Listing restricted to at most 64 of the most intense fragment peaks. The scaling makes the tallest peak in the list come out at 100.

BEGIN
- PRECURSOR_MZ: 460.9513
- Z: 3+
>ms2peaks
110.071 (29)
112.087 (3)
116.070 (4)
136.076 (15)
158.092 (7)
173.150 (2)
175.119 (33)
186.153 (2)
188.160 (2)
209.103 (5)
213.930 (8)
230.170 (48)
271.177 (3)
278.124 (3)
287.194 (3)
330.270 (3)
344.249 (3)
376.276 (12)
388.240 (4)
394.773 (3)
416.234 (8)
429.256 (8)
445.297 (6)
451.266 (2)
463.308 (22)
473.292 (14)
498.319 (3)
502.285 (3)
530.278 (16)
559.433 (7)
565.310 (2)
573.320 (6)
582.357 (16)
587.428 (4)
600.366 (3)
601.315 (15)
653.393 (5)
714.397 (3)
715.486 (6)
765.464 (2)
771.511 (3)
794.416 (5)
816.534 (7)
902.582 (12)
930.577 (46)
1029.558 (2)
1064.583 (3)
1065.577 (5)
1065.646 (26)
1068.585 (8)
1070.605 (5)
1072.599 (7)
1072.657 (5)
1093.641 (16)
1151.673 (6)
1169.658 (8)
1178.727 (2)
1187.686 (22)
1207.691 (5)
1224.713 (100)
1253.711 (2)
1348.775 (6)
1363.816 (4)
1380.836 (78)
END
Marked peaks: 175.119: y1 +R, 451.266: y3 +YL, 565.310: y4 +N, 794.416: y6 +QT, 587.428: b1 +(tmt)-K(tmt), 715.486: b2 +Q, 816.534: b3 +T, 930.577: b4 +N, 1093.641: b5 +Y, 158.092: y1-17, 271.177: y2-17, 559.433: a1, 902.582: a4, 1065.646: a5, 1380.836: prec, 112.087: immonium R-17, 136.076: immonium Y, 230.170: intact tag
Interpretation: (tmt)-K(tmt)QTNYLR
P(correct): 0.99
Molecular formula: C56[13C]8H107N15[15N]2O16; Precursor error: +2.2 ppm; Intensity explained: 44%; Taxon: Homo sapiens; Measured neutral mass: 1379.832 Da

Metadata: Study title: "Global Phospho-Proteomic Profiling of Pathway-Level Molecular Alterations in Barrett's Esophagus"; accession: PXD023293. Species of origin: Homo sapiens. Experimental condition: material: esophageal biopsy; multiplexed: Barrett's esophagus, paired adjacent normal and non-Barrett's control biopsies. The protease used was trypsin. MS used: Q Exactive HF-X. Charge deconvolution was applied to those fragments whose charge was readable.